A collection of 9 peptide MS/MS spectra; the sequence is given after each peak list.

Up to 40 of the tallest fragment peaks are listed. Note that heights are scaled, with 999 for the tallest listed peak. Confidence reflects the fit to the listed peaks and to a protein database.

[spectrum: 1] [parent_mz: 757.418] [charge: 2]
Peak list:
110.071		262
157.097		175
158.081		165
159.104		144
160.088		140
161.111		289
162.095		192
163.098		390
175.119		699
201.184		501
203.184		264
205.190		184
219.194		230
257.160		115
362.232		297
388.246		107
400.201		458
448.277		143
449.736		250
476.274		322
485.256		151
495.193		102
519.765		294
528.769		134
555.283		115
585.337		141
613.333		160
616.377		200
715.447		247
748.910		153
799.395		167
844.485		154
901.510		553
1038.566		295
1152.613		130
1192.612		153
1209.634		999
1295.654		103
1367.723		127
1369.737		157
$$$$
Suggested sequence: (itraq8)-GNHGEVASALVR
Assignment confidence: high, 99%
Calculated monoisotopic mass: 1512.8315 Da; Observed mass: 1512.821 Da
Ions assigned: y1 175.12, y6 616.38, y7 715.45, y8 844.49, y9 901.51, y10 1038.57, y11 1152.61, b1 362.23, b2 476.27, b3 613.33, b5 799.40, b6 2+ 449.74, b7 2+ 485.26, b8 2+ 528.77, y2-NH3 257.16, b8-H2O 2+ 519.77, b9-H2O 2+ 555.28, a2 448.28, a3 585.34, prec-NH3 2+ 748.91, H immonium 110.07

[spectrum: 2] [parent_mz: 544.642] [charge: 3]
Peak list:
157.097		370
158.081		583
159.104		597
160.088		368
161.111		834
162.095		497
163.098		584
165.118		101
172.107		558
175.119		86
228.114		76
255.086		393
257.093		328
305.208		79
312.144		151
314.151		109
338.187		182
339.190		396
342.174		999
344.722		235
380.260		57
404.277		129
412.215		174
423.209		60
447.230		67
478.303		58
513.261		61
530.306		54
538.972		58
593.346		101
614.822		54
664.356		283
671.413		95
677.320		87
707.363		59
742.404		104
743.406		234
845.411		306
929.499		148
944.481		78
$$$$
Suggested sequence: (itraq8)-VQRVPATESQGR
Assignment confidence: fairly high, 90%
Calculated monoisotopic mass: 1630.9058 Da; Observed mass: 1630.904 Da
Ions assigned: y1 175.12, y4 447.23, y6 677.32, y8 845.41, y8 2+ 423.21, y9 944.48, y11 2+ 614.82, b1 404.28, b3 2+ 344.72, b6 2+ 478.30, b8 2+ 593.35, b3-NH3 671.41, prec-NH3 3+ 538.97

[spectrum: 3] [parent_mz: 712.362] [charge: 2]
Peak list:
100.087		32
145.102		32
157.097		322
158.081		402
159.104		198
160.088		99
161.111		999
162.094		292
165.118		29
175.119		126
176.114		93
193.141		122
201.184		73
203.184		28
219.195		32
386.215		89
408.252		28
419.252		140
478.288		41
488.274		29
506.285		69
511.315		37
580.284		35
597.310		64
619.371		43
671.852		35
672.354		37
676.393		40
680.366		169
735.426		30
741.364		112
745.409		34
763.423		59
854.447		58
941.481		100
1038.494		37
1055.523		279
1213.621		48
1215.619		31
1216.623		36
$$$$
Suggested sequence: (itraq8)-NSLGSPNGAM(ox)R
Assignment confidence: fairly high, 90%
Calculated monoisotopic mass: 1422.7192 Da; Observed mass: 1422.709 Da
Ions assigned: y1 175.12, b1 419.25, b2 506.29, b3 619.37, b4 676.39, b5 763.42, y4-CH4SO 386.22, y6-CH4SO 597.31, y8-CH4SO 741.36, y9-CH4SO 854.45, y10-CH4SO 941.48, b2-H2O 488.27, b5-H2O 745.41, a2 478.29, a5 735.43, prec-CH4SO 2+ 680.37

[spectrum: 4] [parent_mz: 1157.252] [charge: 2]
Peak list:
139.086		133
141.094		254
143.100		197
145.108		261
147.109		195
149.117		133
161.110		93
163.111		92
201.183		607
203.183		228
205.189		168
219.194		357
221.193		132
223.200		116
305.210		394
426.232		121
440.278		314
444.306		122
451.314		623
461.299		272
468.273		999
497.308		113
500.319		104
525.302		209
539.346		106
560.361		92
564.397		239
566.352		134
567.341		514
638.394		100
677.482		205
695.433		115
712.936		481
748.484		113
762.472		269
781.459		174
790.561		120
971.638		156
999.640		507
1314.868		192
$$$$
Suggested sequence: (itraq8)-YVK(itraq8)PITNVLLLK(itraq8)
Assignment confidence: high, 99%
Calculated monoisotopic mass: 2312.4964 Da; Observed mass: 2312.489 Da
Ions assigned: y1 451.31, y2 564.40, y3 677.48, y4 790.56, y9 1314.87, b1 468.27, b2 567.34, b3 999.64, b7 2+ 712.94, b8 2+ 762.47, a1 440.28, a2 539.35, a3 971.64, PITN internal 426.23, PITNV internal 525.30, intact tag 305.21

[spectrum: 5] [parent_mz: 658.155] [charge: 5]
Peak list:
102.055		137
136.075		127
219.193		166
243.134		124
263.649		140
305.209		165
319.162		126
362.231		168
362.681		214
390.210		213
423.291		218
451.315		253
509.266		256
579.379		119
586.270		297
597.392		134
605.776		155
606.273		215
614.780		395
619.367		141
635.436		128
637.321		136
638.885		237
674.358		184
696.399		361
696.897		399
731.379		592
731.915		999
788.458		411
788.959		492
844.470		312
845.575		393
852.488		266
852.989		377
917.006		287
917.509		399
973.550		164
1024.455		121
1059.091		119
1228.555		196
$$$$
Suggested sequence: (itraq8)-GM(ox)QSGENFGLLEQLADK(itraq8)LGGGAVGASR
Assignment confidence: high, 99%
Calculated monoisotopic mass: 3285.7237 Da; Observed mass: 3285.739 Da
Ions assigned: y4 390.21, y8 674.36, y9 731.38, y10 844.47, y11 2+ 638.89, y12 2+ 696.40, y13 2+ 731.92, y14 2+ 788.46, y15 2+ 852.49, y16 2+ 917.01, y17 2+ 973.55, b1 362.23, b2 509.27, b3 637.32, b7 1024.46, b9 1228.56, LE internal 243.13, ADK(itraq8) internal 619.37, E immonium 102.06, y12 2+ iso1 696.90, y14 2+ iso1 788.96, y15 2+ iso1 852.99, y16 2+ iso1 917.51

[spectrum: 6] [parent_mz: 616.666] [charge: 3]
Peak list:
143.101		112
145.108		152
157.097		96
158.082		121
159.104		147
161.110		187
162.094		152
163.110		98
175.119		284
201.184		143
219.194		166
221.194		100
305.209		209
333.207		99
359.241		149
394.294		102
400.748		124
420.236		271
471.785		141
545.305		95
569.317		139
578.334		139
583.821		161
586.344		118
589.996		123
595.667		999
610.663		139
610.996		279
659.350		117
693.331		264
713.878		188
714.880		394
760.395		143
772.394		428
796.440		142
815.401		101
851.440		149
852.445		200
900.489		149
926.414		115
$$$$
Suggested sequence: (itraq8)-DGSEVGSVNLGTRPR
Assignment confidence: fairly high, 90%
Calculated monoisotopic mass: 1846.9804 Da; Observed mass: 1846.976 Da
Ions assigned: y1 175.12, y5 586.34, y11 2+ 578.33, y14 2+ 714.88, b1 420.24, b4 693.33, y5-NH3 569.32, y7-NH3 796.44, prec-H2O 3+ 610.66, prec-NH3 3+ 611.00

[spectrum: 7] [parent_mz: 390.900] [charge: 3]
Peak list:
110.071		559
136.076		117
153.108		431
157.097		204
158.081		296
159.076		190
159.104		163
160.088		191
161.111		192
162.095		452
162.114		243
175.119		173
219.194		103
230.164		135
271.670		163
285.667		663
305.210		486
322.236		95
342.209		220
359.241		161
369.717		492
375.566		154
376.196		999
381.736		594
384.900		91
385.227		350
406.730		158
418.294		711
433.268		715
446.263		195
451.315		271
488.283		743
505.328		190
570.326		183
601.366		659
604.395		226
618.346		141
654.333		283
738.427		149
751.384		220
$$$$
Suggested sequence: (itraq8)-QHLELAR
Assignment confidence: fairly high, 95%
Calculated monoisotopic mass: 1169.6824 Da; Observed mass: 1169.678 Da
Ions assigned: y1 175.12, y3 359.24, y4 488.28, y5 601.37, y6 738.43, y6 2+ 369.72, b1 433.27, b2 570.33, b2 2+ 285.67, b3 2+ 342.21, b4 2+ 406.73, prec-H2O 3+ 384.90, prec-NH3 3+ 385.23, H immonium 110.07, intact tag 305.21

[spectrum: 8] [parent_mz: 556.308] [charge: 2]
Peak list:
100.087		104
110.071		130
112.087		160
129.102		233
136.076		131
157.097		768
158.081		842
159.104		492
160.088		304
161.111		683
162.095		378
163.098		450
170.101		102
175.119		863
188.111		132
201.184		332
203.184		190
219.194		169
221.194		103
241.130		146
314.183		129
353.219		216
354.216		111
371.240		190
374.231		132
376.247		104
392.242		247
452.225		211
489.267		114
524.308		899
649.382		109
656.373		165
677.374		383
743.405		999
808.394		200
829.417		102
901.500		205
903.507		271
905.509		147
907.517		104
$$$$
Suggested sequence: (itraq8)-SVGELM(ox)R
Assignment confidence: fairly high, 90%
Calculated monoisotopic mass: 1110.6010 Da; Observed mass: 1110.601 Da
Ions assigned: y1 175.12, b1 392.24, b4 677.37, y3-CH4SO 371.24, y6-CH4SO 656.37, a4 649.38, prec-CH4SO 2+ 524.31, R-NH3 immonium 112.09

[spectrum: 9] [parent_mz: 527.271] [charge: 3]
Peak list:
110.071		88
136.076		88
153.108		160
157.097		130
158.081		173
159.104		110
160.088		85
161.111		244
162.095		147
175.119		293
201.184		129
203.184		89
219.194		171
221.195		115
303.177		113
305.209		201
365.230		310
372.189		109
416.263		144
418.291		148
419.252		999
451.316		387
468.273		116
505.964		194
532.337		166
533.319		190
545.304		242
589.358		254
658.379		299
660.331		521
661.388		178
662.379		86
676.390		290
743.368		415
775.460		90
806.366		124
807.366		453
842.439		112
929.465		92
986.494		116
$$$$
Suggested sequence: (itraq8)-LDQLDASSAEAR
Assignment confidence: fairly high, 90%
Calculated monoisotopic mass: 1578.8156 Da; Observed mass: 1578.791 Da
Ions assigned: y1 175.12, y8 806.37, b1 418.29, b2 533.32, b3 661.39

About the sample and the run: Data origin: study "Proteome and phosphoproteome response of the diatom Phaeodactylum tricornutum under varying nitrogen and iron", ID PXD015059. Source species: Phaeodactylum tricornutum. The diatom Phaeodactylum tricornutum was grown under varying iron levels over a diel cycle, or under short-term nitrogen changes with different nitrogen sources. The proteome and phosphoproteome were profiled with iTRAQ labelling to find phosphorylation changes tied to nutrient status. The enzyme used for digestion was trypsin. Tandem mass spectra were obtained on LTQ Orbitrap Velos.